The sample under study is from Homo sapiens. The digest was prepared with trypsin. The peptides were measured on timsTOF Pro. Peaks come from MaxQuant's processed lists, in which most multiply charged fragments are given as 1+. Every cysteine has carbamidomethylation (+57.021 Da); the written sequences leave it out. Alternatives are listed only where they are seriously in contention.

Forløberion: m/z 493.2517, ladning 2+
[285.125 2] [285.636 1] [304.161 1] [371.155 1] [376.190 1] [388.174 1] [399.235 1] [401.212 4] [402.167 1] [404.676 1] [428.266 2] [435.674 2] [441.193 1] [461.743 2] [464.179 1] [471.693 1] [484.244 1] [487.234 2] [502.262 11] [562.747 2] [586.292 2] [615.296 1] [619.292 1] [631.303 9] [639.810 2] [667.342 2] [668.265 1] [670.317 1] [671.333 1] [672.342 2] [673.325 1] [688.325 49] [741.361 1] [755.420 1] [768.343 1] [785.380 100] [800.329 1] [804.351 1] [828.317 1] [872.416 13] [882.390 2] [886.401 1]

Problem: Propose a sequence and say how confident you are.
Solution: LSPGETPER (very high)

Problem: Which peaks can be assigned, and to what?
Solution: y2 (304.161); int SPGE (371.155); y3 (401.212); b5 (484.244); y4 (502.262); y5 (631.303); y6-H2O (670.317); y6 (688.325); y7-NH3 (768.343); y7 (785.380); y8 (872.416)

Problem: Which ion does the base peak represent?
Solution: The peak at m/z 785.380 belongs to y7, i.e. the last 7 residues (PGETPER), charge 1+.